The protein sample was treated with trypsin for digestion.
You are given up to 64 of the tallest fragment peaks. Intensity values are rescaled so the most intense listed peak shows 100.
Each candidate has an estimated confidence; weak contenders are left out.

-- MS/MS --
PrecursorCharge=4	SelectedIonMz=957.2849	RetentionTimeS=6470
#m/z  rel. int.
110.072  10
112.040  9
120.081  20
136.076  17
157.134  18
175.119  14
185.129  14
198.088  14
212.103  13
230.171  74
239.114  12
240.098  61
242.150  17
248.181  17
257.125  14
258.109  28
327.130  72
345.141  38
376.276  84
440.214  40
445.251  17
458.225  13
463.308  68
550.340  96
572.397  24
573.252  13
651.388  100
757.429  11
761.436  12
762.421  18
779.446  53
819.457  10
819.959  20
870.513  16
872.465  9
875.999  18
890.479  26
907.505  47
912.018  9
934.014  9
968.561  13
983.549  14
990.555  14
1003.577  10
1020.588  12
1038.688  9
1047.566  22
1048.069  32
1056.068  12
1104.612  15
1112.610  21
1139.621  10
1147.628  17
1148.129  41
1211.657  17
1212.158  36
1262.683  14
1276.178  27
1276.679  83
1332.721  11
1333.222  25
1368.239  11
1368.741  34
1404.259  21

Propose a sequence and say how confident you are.
[Acetyl]-SQSIDLDIPK[TMT6plex]LDRIDELAQELAAIQQTSSK[TMT6plex] - 90%

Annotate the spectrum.
LA-CO internal 157.13 | LA internal 185.13 | cleaved tag 230.17 | b2-H2O 240.10 | IQ internal 242.15 | QQ internal 257.13 | b2 258.11 | b3-H2O 327.13 | b3 345.14 | y1 376.28 | b4-H2O 440.21 | y6-H2O 2+ 445.25 | b4 458.23 | y2 463.31 | y3 550.34 | b5 573.25 | y4 651.39 | y5-H2O 761.44 | y5-NH3 762.42 | y5 779.45 | y6-NH3 890.48 | y6 907.51 | y7 1020.59 | b18 2+ 1147.63 | b18 2+ M+1 1148.13 | b19 2+ 1211.66 | b19 2+ M+1 1212.16 | b20 2+ 1276.18 | b21 2+ 1332.72 | b21 2+ M+1 1333.22 | b22 2+ 1368.24 | b22 2+ M+1 1368.74

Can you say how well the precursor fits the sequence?
Since the calculated m/z is 957.2767, the error works out to +8.6 ppm.